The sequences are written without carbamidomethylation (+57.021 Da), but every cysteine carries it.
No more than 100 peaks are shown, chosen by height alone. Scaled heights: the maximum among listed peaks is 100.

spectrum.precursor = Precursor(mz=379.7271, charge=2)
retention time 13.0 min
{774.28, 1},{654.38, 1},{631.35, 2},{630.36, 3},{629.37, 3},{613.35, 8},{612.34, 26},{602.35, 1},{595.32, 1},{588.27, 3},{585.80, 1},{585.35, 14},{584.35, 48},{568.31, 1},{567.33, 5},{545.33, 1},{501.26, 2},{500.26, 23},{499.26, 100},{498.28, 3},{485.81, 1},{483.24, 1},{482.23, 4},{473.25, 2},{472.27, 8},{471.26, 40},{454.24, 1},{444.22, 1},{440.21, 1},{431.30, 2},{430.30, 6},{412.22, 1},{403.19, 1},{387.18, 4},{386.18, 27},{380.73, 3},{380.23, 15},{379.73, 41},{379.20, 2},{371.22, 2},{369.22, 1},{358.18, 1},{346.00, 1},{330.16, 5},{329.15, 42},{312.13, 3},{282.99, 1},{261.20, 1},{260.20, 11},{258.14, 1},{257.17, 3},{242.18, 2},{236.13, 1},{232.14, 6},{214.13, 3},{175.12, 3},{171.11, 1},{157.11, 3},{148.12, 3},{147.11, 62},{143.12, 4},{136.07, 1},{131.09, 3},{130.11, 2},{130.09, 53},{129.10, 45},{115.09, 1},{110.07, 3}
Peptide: RGN[Deamidated]GLIK (prob. 99%)
Molecular formula: C32H59N11O10 | Monoisotopic mass: 757.4446 Da | Bonds covered: 6 of 6 | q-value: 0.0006 | Taxon: Homo sapiens | Neutral mass: 757.440 Da | Order not shown by the fragments: none
Peak assignments:
| m/z | ion |
|---|---|
| 129.10 | y1-H2O |
| 130.09 | y1-NH3 |
| 130.11 | y1-H2O isotope |
| 131.09 | y1-NH3 isotope |
| 143.12 | internal-GL-CO |
| 147.11 | y1 |
| 148.12 | y1 isotope |
| 171.11 | internal-GL |
| 214.13 | b2 |
| 242.18 | y2-H2O |
| 260.20 | y2 |
| 261.20 | y2 isotope |
| 312.13 | b3-NH3 |
| 329.15 | b3 |
| 330.16 | b3 isotope |
| 358.18 | a4 |
| 371.22 | parent-NH3^2 |
| 379.73 | parent^2 |
| 380.23 | parent^2 isotope |
| 380.73 | parent^2 2nd isotope |
| 386.18 | b4 |
| 387.18 | b4 isotope |
| 430.30 | y4 |
| 431.30 | y4 isotope |
| 471.26 | a5 |
| 472.27 | a5 isotope |
| 482.23 | b5-NH3 |
| 499.26 | b5 |
| 500.26 | b5 isotope |
| 501.26 | b5 2nd isotope |
| 545.33 | y5 |
| 584.35 | a6 |
| 585.35 | a6 isotope |
| 595.32 | b6-NH3 |
| 602.35 | y6 |
| 612.34 | b6 |
| 613.35 | b6 isotope |

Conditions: Sample: Homo sapiens. The study looks for interaction partners that may mediate oncogenesis driven by the FGFR3-TACC3 fusion in lung cancer. FLAG immunoprecipitates from A549 cells expressing FGFR3 or one of two FGFR3-TACC3 fusion variants (FTS, FTL) were analysed by label-free quantitative proteomics. Recorded for this sample: strain: A549; material: cell lysate immunoprecipitate; extract: anti-FLAG immunoprecipitation. Cleavage enzyme: trypsin. Fragmentation by HCD; spectra measured on Orbitrap Exploris 480.